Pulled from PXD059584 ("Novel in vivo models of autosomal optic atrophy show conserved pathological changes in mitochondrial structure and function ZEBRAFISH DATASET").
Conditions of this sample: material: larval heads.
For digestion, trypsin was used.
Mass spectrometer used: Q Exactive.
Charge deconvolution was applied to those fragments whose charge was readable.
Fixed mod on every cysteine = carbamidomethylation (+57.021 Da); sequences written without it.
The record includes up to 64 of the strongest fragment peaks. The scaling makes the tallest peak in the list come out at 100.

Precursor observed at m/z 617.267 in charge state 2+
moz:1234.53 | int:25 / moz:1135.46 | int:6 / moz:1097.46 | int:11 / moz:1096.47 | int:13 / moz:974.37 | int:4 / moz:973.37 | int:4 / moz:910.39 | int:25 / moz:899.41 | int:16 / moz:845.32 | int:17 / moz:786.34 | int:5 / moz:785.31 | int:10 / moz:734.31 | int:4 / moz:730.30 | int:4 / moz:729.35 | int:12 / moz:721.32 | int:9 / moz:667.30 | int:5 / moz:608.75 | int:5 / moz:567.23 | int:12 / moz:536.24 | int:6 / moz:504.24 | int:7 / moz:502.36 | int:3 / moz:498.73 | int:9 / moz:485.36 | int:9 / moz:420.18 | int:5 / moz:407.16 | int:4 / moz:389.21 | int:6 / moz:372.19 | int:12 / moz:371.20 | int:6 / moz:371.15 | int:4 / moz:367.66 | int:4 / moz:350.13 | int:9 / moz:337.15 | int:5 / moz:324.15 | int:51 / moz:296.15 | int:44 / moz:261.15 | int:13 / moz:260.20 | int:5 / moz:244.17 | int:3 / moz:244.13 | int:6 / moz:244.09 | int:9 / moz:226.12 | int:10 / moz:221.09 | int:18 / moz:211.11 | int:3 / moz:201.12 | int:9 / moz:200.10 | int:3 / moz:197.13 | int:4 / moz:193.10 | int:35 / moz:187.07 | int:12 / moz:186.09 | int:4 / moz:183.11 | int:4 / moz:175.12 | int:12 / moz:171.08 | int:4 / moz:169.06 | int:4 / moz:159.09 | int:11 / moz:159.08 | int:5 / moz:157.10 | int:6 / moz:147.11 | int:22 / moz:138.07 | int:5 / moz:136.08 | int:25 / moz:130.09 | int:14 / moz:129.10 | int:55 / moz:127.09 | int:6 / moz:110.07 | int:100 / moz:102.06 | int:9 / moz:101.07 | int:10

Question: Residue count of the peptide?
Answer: Length: 9 residues.

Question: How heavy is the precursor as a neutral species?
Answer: Result 1232.519 Da; calc: (m/z − 1.00728) × 2.

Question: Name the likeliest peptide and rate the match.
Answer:
* HWNEYDQNK	0.99

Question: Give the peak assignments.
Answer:
101.07	imm(Q)
102.06	imm(E)
110.07	imm(H)
129.10	y1-H2O
130.09	y1-NH3
136.08	imm(Y)
147.11	y1
159.09	imm(W)
244.09	int. NE
244.13	y2-NH3
261.15	y2
296.15	a2
324.15	b2
371.20	y3-H2O
372.19	y3-NH3
389.21	y3
407.16	int. NEY
420.18	b3-H2O
504.24	y4
567.23	b4
608.75	precursor-NH3++
667.30	y5
730.30	b5
845.32	b6
910.39	y7
973.37	b7
974.37	b7 13C
1096.47	y8

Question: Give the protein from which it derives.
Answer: Reticulocalbin 3, EF-hand calcium binding domain (rcn3, Q6IQR6), residues 110 to 118.

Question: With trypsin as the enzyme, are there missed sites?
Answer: No, none.

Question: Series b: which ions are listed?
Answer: b2, b4, b5, b6 and b7.